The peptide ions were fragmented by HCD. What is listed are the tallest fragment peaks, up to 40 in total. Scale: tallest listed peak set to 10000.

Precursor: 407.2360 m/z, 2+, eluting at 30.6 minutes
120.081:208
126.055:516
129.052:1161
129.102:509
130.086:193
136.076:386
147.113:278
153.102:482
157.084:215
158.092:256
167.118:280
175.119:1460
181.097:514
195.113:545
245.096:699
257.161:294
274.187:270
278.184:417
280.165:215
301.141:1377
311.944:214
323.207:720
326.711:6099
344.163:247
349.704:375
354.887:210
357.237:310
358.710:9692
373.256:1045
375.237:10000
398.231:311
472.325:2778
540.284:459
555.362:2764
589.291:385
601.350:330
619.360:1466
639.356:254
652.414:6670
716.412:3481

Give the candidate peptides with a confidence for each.
PPM(+15.99)VVVR - firm

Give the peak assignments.
y1 (175.119); y2 (274.187); y3 (373.256); y4 (472.325); y5 (619.360); y6 (716.412); y6++ (358.710); b2 (195.113); b5 (540.284); b6 (639.356); y1-NH3 (158.092); y2-NH3 (257.161); y5-CH4SO (555.362); y6-CH4SO (652.414); y6-CH4SO++ (326.711); a2 (167.118); prec-CH4SO++ (375.237); prec-H2O++ (398.231); PM(+15.99)V internal (344.163)

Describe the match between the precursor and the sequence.
m/z calculated: 407.2362. Resulting error: -0.5 ppm.

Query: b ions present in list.
b2, b5 and b6.

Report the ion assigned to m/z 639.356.
m/z: 639.356 | Ion: b6 | Description: the first 6 residues (PPMVVV), charge 1+

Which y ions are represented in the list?
y1, y2, y3, y4, y5 and y6.